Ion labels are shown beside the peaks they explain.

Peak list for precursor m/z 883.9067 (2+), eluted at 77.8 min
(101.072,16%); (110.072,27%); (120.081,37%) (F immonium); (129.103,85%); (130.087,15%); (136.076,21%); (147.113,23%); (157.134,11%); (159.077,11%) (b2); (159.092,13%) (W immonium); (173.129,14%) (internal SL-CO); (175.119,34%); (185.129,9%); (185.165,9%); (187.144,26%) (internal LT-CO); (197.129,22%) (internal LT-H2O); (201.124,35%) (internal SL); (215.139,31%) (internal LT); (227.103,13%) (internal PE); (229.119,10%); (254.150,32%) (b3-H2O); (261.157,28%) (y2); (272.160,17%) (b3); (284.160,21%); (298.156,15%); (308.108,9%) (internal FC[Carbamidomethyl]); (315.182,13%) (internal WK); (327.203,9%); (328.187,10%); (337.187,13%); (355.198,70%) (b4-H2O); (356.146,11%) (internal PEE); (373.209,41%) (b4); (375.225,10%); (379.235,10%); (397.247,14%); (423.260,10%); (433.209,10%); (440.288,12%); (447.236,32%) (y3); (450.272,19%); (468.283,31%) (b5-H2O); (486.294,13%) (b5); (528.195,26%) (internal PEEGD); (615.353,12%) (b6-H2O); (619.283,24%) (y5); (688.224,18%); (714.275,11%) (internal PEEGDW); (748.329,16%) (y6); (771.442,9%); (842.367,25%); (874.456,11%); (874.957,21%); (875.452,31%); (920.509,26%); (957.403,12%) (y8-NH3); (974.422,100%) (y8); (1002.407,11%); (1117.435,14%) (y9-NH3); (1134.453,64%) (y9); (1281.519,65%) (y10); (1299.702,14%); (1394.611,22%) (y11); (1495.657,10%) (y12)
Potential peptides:
1. ASLTLFC[Carbamidomethyl]PEEGDWKN (very strong, 99%)
Elemental formula: C78H115N19O26S
Error: +0.4 ppm
Intensity explained: 60%
Bond coverage: 10 of 14
From protein: Microtubule-associated protein 1B (MAP1B, P46821)
Precursor neutral mass: 1765.799 Da

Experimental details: Taxon: Homo sapiens. The sample: material: bladder tissue; method: LC-MS/MS, Q Exactive HF. MS2 fragmentation method: HCD.